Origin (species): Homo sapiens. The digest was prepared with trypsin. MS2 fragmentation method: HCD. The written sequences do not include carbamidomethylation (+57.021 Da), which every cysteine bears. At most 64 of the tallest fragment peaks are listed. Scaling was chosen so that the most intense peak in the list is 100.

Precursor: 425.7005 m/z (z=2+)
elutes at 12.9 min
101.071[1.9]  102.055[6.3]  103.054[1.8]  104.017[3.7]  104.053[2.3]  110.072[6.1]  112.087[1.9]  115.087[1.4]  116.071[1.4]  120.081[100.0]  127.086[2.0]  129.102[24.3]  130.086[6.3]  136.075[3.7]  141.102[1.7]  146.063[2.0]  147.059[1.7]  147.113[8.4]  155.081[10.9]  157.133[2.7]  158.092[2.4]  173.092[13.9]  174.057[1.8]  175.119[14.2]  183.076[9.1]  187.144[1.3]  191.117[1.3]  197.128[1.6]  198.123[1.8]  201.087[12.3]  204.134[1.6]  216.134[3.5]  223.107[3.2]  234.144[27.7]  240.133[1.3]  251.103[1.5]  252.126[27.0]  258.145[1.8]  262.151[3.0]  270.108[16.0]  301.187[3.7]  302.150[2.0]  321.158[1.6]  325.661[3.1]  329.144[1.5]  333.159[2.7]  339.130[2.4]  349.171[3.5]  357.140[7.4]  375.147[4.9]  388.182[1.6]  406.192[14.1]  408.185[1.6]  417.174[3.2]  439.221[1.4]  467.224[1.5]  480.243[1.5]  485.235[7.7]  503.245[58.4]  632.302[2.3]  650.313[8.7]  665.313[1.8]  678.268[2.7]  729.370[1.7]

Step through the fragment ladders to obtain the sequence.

The precursor m/z of 425.7005 at charge 2+ translates to a neutral mass of 849.386 Da.

Reading the y ions from the C-terminus, with water plus a proton (19.018) as the start:
y1 147.113: +128.095 = K
y2 234.144: +87.031 = S
y3 349.171: +115.027 = D
y4 406.192: +57.021 = G
y5 503.245: +97.053 = P
y6 650.313: +147.068 = F
Final y -> MH+: 200.08 = a gap that fits A + E (order open)

These steps get as far as <gap 200.08>FPGDSK, leaving the gaps open.

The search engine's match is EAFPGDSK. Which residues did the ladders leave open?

200.08 = EA (calculated 200.080)
Calculated mass 849.387 Da; observed 849.386 Da.

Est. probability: 99%
Fragment assignments: F immonium (120.081); y5 (503.245); y2 (234.144); y5++ (252.126); y1-H2O (129.102); int(PGD) (270.108); y4 (406.192); a2 (173.092); b2 (201.087); int(PG) (155.081); b2-H2O (183.076); y6 (650.313); y1 (147.113); y5-H2O (485.235); int(PGDS) (357.140); y1-NH3 (130.086); a1 (102.055); y3 (349.171); y2-H2O (216.134); int(FPGD) (417.174); y6++ (325.661); y6-H2O (632.302); int(FPG) (302.150); int(PG-CO) (127.086); y4-H2O (388.182)